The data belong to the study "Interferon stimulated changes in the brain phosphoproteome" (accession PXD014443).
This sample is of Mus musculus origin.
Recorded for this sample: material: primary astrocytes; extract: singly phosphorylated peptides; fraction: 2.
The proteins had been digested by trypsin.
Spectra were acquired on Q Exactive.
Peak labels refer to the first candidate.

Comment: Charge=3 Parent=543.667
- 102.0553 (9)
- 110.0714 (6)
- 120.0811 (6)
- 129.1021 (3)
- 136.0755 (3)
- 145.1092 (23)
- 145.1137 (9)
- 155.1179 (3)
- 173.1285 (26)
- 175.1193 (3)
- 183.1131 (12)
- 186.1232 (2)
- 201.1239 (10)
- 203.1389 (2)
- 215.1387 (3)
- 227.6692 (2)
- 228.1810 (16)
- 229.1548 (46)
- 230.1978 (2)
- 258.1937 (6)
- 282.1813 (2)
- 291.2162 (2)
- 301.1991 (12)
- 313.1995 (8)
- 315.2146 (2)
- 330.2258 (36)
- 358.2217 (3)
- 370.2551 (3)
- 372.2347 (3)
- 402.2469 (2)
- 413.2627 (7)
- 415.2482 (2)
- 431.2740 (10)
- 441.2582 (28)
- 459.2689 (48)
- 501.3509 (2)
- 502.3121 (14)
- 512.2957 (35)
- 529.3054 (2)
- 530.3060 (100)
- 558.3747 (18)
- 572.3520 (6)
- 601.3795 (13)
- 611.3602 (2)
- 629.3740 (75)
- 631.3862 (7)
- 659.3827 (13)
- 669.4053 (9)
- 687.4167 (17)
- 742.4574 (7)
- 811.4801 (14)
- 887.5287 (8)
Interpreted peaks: 229.1548 y2, 501.3509 y3, 558.3747 y4, 687.4167 y5, 887.5287 y7, 258.1937 b1, 315.2146 b2, 372.2347 b3, 459.2689 b4, 530.3060 b5, 629.3740 b6, 742.4574 b7, 669.4053 y5-H2O, 441.2582 b4-H2O, 512.2957 b5-H2O, 611.3602 b6-H2O, 811.4801 b8-H2O, 230.1978 a1, 431.2740 a4, 502.3121 a5, 601.3795 a6, 173.1285 int IS-CO, 183.1131 int IS-H2O, 201.1239 int IS, 330.2258 int GK[+144.1021], 370.2551 int K[+144.1021]P, 572.3520 int LEGK[+144.1021], 102.0553 imm E, 145.1092 tag ion
Peptide call: [+144.1021]-LGGSAVISLEGK[+144.1021]PL
Reliability: 0.99
Competing matches: none close
PTMs: an iTRAQ 4-plex tag on the N-terminus and an iTRAQ 4-plex tag on K12; Molecular formula: C68[13C]6H129N17[15N]2O21; Matched intensity: 83%; Backbone bonds with an ion: 11 of 13; Protein match: Cofilin-1 (Cfl1, P18760); Taxon: Mus musculus; Measured neutral mass: 1627.979 Da; Order taken from the database: S8-L9, P13-L14